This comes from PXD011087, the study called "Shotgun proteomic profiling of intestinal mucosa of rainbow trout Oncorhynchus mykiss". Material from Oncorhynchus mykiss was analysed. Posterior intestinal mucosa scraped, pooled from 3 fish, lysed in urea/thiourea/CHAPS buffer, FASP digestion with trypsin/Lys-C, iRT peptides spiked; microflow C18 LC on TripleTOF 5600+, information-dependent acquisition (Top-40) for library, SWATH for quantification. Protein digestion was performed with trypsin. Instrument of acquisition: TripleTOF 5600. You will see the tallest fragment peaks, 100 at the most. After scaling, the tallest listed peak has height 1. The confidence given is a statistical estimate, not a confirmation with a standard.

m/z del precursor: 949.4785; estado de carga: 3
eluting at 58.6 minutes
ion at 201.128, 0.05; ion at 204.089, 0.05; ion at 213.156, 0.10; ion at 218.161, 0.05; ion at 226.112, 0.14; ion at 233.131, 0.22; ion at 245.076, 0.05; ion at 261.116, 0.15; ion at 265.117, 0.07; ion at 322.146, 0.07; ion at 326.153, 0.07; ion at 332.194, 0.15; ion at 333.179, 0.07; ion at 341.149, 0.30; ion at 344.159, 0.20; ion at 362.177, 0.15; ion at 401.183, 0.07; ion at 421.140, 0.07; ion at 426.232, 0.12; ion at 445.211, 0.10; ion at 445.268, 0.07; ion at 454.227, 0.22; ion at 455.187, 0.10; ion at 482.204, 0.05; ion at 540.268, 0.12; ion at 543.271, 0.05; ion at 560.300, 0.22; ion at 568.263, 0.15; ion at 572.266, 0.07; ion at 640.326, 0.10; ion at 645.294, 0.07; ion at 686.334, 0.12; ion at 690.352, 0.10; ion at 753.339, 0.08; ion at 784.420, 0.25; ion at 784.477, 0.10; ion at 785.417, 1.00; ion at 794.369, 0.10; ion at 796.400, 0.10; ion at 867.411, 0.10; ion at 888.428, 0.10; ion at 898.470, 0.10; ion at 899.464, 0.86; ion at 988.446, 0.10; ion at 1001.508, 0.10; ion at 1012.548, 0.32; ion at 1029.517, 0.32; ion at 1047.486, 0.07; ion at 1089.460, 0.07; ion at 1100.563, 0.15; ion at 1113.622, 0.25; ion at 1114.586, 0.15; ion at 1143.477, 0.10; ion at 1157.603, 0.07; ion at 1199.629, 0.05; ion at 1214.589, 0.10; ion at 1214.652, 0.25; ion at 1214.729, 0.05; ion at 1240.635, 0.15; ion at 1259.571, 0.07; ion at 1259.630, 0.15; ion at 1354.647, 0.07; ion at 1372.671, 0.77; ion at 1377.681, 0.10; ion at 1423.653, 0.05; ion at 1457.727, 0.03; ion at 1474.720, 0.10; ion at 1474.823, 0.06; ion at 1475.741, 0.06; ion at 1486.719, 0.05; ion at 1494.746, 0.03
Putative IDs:
  IVATYHVNMAGTNPYTTINPQDINAK	99%
Formula: C125H196N34O40S; Matched intensity: 55%
Fragment assignments:
* 213.16 = b2
* 265.12 = int(TY)
* 332.19 = y3
* 344.16 = int(AGTN)
* 426.23 = int(TINP)
* 454.23 = int(PQDI)
* 455.19 = int(NPQD)
* 543.27 = y5-NH3
* 560.30 = y5
* 784.42 = b7
* 785.42 = y7
* 867.41 = b16++
* 898.47 = b8
* 899.46 = y8
* 1012.55 = y9
* 1029.52 = b9
* 1100.56 = b10
* 1214.65 = y11
* 1240.64 = b12-H2O
* 1354.65 = b13-H2O
* 1372.67 = b13
* 1377.68 = y12
* 1457.73 = y13-NH3